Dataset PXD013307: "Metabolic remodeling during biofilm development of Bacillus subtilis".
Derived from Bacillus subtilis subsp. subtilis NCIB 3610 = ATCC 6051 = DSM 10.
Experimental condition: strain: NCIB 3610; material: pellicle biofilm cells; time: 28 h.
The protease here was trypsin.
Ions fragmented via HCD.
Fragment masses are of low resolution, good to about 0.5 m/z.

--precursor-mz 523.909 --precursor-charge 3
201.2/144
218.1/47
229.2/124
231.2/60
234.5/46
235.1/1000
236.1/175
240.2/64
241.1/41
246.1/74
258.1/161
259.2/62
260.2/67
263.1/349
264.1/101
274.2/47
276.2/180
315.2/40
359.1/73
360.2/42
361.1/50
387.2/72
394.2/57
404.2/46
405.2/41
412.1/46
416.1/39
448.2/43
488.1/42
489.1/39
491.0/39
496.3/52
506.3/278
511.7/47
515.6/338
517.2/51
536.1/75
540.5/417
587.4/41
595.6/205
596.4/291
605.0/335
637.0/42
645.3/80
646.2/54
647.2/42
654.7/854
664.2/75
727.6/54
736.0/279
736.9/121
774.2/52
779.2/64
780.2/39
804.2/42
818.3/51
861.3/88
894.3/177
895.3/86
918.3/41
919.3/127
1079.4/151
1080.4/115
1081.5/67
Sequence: VYVEGKDDQMEEK (99%)
Mods: none; Formula: C66H104N16O26S; Bonds covered: 8 of 12; Protein match: DNA topoisomerase 1 (topA, P39814); Location: 417-429; Taxon: Bacillus subtilis; Order taken from the database: Q9-E11, E12-K13
Annotation:
ion	m/z
a2	235.1
y11^2+	654.7
y9^2+	540.5
b2	263.1
y10^2+	605.0
y12^2+	736.0
y10-H2O^2+	595.6
y2	276.2
y7	894.3
y2-H2O	258.1
y9	1079.4
y9 M+1	1080.4
y7 M+1	895.3
y11-H2O^2+	645.3
y5	664.2
y8^2+	511.7